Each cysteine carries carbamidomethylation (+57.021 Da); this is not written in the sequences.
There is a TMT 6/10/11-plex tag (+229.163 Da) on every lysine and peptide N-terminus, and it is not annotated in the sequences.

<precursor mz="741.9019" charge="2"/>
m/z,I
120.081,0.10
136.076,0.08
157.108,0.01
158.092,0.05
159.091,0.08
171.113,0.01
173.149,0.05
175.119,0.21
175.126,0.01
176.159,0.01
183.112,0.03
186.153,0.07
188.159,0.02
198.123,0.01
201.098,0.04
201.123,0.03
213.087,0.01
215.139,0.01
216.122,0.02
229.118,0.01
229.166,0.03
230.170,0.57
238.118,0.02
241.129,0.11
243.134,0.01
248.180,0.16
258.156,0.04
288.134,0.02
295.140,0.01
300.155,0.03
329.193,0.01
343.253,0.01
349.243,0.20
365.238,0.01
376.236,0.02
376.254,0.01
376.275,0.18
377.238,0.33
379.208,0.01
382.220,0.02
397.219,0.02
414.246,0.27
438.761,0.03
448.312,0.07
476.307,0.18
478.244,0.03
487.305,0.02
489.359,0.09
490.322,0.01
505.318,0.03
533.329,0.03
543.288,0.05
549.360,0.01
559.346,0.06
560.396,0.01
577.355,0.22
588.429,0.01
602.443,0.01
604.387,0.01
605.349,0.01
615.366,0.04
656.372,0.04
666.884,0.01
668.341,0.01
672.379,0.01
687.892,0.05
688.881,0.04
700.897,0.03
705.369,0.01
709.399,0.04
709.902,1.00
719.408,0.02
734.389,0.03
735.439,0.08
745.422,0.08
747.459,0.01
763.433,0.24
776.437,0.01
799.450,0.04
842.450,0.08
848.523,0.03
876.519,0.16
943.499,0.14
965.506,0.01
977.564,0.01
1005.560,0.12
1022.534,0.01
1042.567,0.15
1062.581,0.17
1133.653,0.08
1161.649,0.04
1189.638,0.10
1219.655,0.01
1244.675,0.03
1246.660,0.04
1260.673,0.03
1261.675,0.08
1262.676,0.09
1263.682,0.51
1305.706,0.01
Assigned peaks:
175.119: y(1)+
478.244: y(4)+
377.238: b(1)+
476.307: b(2)+
577.355: b(3)+
763.433: b(4)+
876.519: b(5)+
1005.560: b(6)+
1062.581: b(7)+
1161.649: b(8)+
157.108: y(1)-H2O+
158.092: y(1)-NH3+
258.156: y(2)-CH4SO+
414.246: y(4)-CH4SO+
543.288: y(5)-CH4SO+
295.140: y(5)-H2O++
656.372: y(6)-CH4SO+
842.450: y(7)-CH4SO+
943.499: y(8)-CH4SO+
1042.567: y(9)-CH4SO+
559.346: b(3)-H2O+
745.422: b(4)-H2O+
349.243: a(1)+
448.312: a(2)+
549.360: a(3)+
735.439: a(4)+
848.523: a(5)+
977.564: a(6)+
1133.653: a(8)+
709.902: parent-CH4SO++
300.155: internal IEG
120.081: Imm-F
159.091: Imm-W
230.170: cleaved tag
Best hit: FVTWIEGVM(ox)R (confidence 0.99)
Molecular formula: C66[13C]4H108N15[15N]O17S
Calculated mass: 1481.7904 Da
Precursor mass error: -0.8 ppm
Bond coverage: 9 of 9
Protein: Plasminogen (PLG, P00747)
Taxon: Homo sapiens
Residues the ladder does not order: none

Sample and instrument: Sample origin: Homo sapiens. Recorded for this sample: material: lung tissue; clinical group: never-smoker lung adenocarcinoma without EGFR or ALK alteration; extract: tryptic peptides, high-pH reversed-phase fraction, global proteome; fraction: 21. Proteins were subjected to digestion with trypsin. Acquired on Q Exactive with HCD.